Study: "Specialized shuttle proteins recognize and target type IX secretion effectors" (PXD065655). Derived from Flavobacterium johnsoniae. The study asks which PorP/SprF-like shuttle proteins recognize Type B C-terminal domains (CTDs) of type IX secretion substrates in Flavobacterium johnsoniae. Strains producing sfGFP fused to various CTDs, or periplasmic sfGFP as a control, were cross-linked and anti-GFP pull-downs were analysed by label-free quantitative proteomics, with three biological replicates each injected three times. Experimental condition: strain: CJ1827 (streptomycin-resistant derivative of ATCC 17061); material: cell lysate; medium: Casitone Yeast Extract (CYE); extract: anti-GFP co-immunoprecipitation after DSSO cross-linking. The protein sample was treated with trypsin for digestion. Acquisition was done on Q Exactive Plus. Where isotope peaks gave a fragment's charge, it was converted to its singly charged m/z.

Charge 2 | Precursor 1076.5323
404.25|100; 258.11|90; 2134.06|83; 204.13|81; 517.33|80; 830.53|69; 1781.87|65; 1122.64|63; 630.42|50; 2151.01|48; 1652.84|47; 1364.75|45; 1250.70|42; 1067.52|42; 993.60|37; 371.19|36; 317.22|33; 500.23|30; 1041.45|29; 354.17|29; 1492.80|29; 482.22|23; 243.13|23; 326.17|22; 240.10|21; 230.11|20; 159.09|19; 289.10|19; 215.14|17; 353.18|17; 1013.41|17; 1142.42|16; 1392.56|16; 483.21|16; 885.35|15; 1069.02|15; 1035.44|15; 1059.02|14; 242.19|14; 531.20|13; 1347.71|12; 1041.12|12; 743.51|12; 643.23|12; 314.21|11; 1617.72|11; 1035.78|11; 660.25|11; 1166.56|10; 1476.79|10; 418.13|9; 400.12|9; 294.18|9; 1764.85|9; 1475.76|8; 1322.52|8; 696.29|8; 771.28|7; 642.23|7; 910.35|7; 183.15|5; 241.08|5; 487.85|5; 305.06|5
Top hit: unknown
Observed mass: 2151.050 Da